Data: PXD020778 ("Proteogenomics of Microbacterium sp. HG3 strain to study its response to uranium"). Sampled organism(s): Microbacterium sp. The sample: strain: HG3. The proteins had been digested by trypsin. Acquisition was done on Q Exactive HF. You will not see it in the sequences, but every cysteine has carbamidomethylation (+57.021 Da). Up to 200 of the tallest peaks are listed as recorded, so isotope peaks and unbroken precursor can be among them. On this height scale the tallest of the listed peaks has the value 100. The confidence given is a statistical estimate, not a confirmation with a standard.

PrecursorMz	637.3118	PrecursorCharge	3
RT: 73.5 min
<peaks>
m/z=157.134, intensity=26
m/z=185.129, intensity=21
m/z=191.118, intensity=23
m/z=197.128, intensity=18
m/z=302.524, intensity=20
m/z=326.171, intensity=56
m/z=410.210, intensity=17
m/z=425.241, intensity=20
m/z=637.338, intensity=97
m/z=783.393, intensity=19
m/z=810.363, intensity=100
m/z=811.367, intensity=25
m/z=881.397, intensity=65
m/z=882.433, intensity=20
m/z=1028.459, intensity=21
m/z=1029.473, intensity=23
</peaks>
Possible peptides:
1. LADGTPVEVFAGADQEYK (prob. 90%)
Mods: none; Calculated monoisotopic mass: 1908.9105 Da; Explained intensity: 65%; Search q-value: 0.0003; Residues whose order the peaks leave open: L1-A2, D3-E8, G12-K18
Peak labels: a2 157.134, b2 185.129, PV internal 197.128, PVE internal 326.171, PVEV internal 425.241, b8 783.393, y7 810.363, y7 isotope 811.367, y8 881.397, y9 1028.459